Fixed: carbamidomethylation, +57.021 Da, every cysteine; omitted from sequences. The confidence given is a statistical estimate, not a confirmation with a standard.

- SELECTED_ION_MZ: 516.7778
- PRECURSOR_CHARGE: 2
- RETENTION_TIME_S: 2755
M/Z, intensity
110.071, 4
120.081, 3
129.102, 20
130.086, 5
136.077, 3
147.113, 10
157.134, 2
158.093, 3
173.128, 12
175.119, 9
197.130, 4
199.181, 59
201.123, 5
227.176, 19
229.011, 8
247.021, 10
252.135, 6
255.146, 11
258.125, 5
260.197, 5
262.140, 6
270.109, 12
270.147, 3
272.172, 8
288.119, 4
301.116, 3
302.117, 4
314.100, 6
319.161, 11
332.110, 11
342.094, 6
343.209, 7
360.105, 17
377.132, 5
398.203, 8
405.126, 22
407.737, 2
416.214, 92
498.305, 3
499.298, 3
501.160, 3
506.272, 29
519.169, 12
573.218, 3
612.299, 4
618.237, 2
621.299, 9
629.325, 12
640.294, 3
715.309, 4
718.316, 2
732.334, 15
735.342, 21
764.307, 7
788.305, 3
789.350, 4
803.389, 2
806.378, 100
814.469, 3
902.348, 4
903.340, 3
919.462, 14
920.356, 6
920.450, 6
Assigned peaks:
175.119  y1 +R
272.172  y2 +P
343.209  y3 +A
506.272  y4 +Y
621.299  y5 +D
735.342  y6 +N
806.378  y7 +A
919.462  y8 +I
227.176  b2 +II
158.093  y1-NH3
255.146  y2-NH3
718.316  y6-NH3
789.350  y7-NH3
199.181  a2
301.116  internal AND
136.077  imm Y
Candidates: {"IIANDYAPR": 0.99}
PTMs: none
Formula: C46H73N13O14
Mass error: +1.0 ppm
Share of listed intensity explained: 43%
Bond coverage: 8 of 8
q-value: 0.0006
Order taken from the database: none

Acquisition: Digestion: trypsin. Measured on Orbitrap Exploris 480 (HCD).